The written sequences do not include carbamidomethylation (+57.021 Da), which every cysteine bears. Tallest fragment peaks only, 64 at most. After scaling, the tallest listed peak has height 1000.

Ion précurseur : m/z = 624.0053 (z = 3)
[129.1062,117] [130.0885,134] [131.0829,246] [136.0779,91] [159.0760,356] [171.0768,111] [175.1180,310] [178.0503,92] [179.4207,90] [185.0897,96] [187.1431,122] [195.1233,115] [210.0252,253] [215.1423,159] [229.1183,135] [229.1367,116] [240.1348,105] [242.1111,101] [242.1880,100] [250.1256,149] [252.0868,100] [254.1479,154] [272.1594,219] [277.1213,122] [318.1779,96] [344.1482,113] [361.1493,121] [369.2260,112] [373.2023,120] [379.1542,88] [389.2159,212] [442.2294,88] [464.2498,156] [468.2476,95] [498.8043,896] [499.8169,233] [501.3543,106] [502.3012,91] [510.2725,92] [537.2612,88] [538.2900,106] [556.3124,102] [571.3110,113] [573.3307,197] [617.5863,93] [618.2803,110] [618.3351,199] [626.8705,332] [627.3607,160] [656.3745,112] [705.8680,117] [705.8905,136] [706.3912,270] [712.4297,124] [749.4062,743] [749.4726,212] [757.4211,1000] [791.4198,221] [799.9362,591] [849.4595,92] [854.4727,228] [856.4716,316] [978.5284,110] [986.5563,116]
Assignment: SALTSALDDKRGPLAQAR (90%)
Modified residues: none
Molecular formula: C78H136N26O27
Calculated monoisotopic mass: 1869.0068 Da
Precursor error: -6.8 ppm
Share of listed intensity explained: 39%
Cleavages seen: 7 of 17
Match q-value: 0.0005
Source protein: Tektin (CHLREDRAFT_24358, A8J8F6)
Protein positions: 320-337
Measured neutral mass: 1868.994 Da
Order taken from the database: S1-A2, A6-D8, K10-A17
Fragment annotation: 498.80 -> y9^2; 749.41 -> y14^2; 799.94 -> y15^2; 159.08 -> b2; 856.47 -> y16^2; 175.12 -> y1; 131.08 -> a2; 791.42 -> y15-17^2; 272.16 -> b3; 618.34 -> prec-17^3; 254.15 -> b3-18; 705.89 -> y13^2; 373.20 -> b4; 556.31 -> y10^2; 442.23 -> b5-18

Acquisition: The specimen is from Chlamydomonas reinhardtii. Conditions of this sample: strain: CC-503 cw92 mt+; material: cells; extract: nuclear proteins; medium: TAP medium; time: 24 h. The proteins were cleaved with trypsin. Spectrometer: maXis.